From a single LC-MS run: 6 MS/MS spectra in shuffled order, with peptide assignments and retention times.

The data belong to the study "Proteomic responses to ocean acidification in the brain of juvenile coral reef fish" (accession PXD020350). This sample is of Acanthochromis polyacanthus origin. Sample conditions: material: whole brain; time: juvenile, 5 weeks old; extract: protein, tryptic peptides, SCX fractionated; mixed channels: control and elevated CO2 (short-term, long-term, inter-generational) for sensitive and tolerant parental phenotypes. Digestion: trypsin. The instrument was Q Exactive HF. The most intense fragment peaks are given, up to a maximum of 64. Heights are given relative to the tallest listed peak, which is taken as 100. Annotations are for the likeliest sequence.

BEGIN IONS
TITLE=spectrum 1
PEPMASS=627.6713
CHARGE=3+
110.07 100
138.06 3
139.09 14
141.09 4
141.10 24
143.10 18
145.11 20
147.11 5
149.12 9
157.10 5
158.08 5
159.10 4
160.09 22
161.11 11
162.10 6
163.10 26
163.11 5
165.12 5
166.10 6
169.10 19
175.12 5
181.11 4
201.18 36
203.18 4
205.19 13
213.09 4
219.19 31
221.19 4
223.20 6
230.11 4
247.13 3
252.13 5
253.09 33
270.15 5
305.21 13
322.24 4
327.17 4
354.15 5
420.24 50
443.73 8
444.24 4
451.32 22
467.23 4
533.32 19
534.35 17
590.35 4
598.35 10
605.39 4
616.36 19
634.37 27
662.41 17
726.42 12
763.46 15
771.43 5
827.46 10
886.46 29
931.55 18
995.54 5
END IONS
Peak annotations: imm(H) = 110.07, b1 = 420.24, b5 = 886.46, b3 = 634.37, y1 = 451.32, b2 = 533.32, b3-H2O = 616.36, y7-CH4SO = 931.55, y2-CH4SO = 534.35, y4-CH4SO = 662.41, y5-CH4SO = 763.46, intact tag = 305.21, y4 = 726.42, y2 = 598.35, y5 = 827.46, b5^2 = 443.73, internal PAT-H2O = 252.13, internal PAT = 270.15, y7 = 995.54, b4 = 771.43, y3-CH4SO = 605.39, internal ITHD = 467.23, internal PATG = 327.17, internal ATG = 230.11
Ranking: {"[iTRAQ8plex]-DITHDPATGAM[Oxidation]K[iTRAQ8plex]": "99%"}
Elution time: 12.9 minutes

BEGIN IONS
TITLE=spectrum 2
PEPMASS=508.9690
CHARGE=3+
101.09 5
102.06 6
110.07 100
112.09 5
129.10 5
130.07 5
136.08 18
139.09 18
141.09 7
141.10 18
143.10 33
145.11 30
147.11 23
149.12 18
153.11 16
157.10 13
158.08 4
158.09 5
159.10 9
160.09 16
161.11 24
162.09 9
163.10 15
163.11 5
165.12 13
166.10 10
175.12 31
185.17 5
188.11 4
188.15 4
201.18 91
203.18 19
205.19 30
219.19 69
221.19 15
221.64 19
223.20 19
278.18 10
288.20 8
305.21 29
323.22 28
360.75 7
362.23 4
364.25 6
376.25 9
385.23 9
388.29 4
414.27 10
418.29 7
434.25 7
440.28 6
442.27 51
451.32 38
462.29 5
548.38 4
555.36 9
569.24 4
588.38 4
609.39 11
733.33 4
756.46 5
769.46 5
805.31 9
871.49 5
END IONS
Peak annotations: imm(H) = 110.07, b1 = 442.27, y1 = 451.32, intact tag = 305.21, b1^2 = 221.64, y3 = 609.39, a1 = 414.27, b2^2 = 278.18, b4^2 = 385.23, b2 = 555.36, y4 = 756.46, y5 = 871.49, b4 = 769.46
Ranking: {"[iTRAQ8plex]-HLVDFTGK[iTRAQ8plex]": "99%"}
Elution time: 18.3 minutes

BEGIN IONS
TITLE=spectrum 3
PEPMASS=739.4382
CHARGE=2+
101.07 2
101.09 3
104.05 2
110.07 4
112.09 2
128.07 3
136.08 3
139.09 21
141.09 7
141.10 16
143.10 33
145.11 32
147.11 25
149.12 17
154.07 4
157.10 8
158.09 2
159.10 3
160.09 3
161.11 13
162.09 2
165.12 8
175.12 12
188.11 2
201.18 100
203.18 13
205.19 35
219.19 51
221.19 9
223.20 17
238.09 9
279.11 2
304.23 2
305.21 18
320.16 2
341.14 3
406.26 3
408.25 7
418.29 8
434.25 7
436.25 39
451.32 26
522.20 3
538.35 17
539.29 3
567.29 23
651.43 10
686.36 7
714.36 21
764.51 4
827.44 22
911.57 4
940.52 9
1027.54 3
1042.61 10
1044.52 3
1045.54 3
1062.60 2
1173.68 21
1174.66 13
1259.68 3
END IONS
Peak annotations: b1 = 436.25, y1 = 451.32, b2 = 567.29, b4 = 827.44, b3 = 714.36, intact tag = 305.21, y2 = 538.35, y3 = 651.43, y6 = 1042.61, b5 = 940.52, a1 = 408.25, a3 = 686.36, y4 = 764.51, y5 = 911.57, imm(M) = 104.05
Ranking: {"[iTRAQ8plex]-MMFLLSK[iTRAQ8plex]": "99%"}
Elution time: 34.2 minutes

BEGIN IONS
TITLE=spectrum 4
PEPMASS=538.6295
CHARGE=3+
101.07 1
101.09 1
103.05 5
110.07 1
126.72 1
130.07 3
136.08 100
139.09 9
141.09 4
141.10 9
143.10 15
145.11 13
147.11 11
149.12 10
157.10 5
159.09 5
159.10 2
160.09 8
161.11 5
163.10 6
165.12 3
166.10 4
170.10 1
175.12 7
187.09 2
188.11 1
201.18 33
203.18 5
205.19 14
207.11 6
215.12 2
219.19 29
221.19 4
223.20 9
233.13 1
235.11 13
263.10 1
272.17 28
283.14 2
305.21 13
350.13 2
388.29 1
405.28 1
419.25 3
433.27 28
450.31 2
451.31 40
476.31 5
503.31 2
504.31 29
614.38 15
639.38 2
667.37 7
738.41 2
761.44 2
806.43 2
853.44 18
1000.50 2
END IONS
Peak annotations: imm(Y) = 136.08, y1 = 451.31, b2 = 504.31, b1 = 433.27, b5 = 853.44, y2 = 614.38, internal AY = 235.11, intact tag = 305.21, b3 = 667.37, internal AY-CO = 207.11, a2 = 476.31, internal YAD = 350.13, b6 = 1000.50, a3 = 639.38, y3 = 761.44, b4 = 738.41, a1 = 405.28, internal DF = 263.10, imm(Q) = 101.07
Ranking: {"[iTRAQ8plex]-QAYADFYK[iTRAQ8plex]": "99%"}
Elution time: 22.0 minutes

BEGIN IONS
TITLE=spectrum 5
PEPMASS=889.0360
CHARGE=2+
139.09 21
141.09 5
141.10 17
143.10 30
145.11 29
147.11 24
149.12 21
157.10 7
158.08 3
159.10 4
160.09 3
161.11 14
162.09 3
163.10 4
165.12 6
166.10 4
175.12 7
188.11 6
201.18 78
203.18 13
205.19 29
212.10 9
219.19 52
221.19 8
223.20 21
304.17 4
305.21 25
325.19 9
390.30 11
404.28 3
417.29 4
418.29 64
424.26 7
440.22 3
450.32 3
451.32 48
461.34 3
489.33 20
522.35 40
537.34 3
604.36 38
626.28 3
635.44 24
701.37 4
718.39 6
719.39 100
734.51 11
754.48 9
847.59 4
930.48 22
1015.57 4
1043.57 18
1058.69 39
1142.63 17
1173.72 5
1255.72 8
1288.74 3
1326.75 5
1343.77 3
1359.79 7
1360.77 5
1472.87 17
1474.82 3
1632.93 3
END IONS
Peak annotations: b4 = 719.39, b1 = 418.29, y1 = 451.32, y2 = 522.35, y7 = 1058.69, b3 = 604.36, intact tag = 305.21, y3 = 635.44, b6 = 930.48, b2 = 489.33, b7 = 1043.57, b8 = 1142.63, y4 = 734.51, a1 = 390.30, internal PNI = 325.19, internal PN = 212.10, b9 = 1255.72, internal PNIV = 424.26, y10 = 1359.79, y8 = 1173.72, b10 = 1326.75, b4-H2O = 701.37, a7 = 1015.57, y5 = 847.59, a2 = 461.34, y9 = 1288.74, internal DPNI = 440.22
Ranking: {"[iTRAQ8plex]-LADDPNIVIAK[iTRAQ8plex]": "99%"}
Elution time: 26.6 minutes

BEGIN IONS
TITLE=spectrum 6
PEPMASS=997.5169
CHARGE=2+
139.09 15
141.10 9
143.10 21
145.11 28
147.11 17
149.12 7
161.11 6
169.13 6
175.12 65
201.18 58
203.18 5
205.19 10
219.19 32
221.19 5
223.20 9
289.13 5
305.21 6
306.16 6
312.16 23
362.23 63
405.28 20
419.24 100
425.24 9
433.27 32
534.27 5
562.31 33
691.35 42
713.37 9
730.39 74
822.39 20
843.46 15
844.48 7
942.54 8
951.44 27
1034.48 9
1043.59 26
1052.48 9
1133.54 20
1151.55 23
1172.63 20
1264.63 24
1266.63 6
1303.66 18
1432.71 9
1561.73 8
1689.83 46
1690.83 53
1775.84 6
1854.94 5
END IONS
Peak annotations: y3 = 419.24, y6 = 730.39, y1 = 175.12, b1 = 362.23, b4 = 691.35, b3 = 562.31, b2 = 433.27, b6 = 951.44, y9 = 1043.59, b9 = 1264.63, internal PVD = 312.16, b8 = 1151.55, b8-H2O = 1133.54, a2 = 405.28, b5 = 822.39, y10 = 1172.63, y11 = 1303.66, y7 = 843.46, y6-NH3 = 713.37, b7-H2O = 1034.48, internal IPVD = 425.24, y12 = 1432.71, b7 = 1052.48, y13 = 1561.73, y8 = 942.54, y2 = 306.16, intact tag = 305.21, y4 = 534.27, y2-NH3 = 289.13
Ranking: {"[iTRAQ8plex]-GAEEMETVIPVDIMR": "99%"}
Elution time: 35.4 minutes